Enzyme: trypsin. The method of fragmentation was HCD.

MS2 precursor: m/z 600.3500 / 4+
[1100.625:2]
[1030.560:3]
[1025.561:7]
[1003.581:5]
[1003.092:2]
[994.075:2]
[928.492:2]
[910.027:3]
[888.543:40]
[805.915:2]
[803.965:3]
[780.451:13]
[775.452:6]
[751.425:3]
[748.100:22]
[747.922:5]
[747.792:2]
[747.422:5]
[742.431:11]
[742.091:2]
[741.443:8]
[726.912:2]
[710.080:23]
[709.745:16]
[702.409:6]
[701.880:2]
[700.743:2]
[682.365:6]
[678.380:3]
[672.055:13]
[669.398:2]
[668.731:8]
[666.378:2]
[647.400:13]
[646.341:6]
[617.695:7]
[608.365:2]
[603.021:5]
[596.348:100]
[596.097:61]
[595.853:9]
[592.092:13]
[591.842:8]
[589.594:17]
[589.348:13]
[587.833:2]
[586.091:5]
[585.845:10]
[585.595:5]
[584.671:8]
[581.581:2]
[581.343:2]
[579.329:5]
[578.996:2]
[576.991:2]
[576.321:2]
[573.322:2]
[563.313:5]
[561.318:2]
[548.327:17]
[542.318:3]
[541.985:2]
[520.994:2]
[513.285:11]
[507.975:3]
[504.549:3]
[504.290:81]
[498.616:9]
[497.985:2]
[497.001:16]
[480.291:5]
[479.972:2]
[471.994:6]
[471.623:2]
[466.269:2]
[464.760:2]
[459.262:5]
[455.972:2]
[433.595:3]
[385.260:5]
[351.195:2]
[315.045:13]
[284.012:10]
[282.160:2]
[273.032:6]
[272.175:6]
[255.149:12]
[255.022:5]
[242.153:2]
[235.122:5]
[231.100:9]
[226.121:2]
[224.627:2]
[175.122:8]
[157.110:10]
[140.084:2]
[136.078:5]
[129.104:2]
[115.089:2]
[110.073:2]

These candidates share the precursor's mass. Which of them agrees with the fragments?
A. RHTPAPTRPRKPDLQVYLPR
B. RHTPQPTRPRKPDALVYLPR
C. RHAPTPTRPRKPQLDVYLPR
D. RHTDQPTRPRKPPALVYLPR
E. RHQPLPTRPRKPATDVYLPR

A, which is RHTPAPTRPRKPDLQVYLPR.

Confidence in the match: 99%
What each peak is: 110.073 immonium H | 136.078 immonium Y | 157.110 y1-H2O | 175.122 y1 | 242.153 internal LQ | 255.149 y2-NH3 | 272.175 y2 | 282.160 b5²⁺ | 385.260 y3 | 433.595 b11³⁺ | 459.262 b8²⁺ | 504.290 b13³⁺ | 541.985 b14³⁺ | 542.318 b14³⁺+i | 548.327 y4 | 563.313 b5 | 584.671 b15³⁺ | 585.845 b10²⁺ | 595.853 prec-H2O⁴⁺ | 596.097 prec-NH3⁴⁺ | 596.348 prec-NH3⁴⁺+i | 617.695 b16³⁺ | 647.400 y5 | 668.731 y17³⁺ | 672.055 b17³⁺ | 702.409 y18³⁺ | 709.745 b18³⁺ | 710.080 b18³⁺+i | 741.443 y12²⁺ | 742.091 b19³⁺ | 747.422 b13-NH3²⁺ | 747.922 b13-NH3²⁺+i | 748.100 y19³⁺ | 775.452 y6 | 803.965 b14-NH3²⁺ | 888.543 y7 | 910.027 y15-NH3²⁺ | 994.075 y17-NH3²⁺ | 1100.625 y9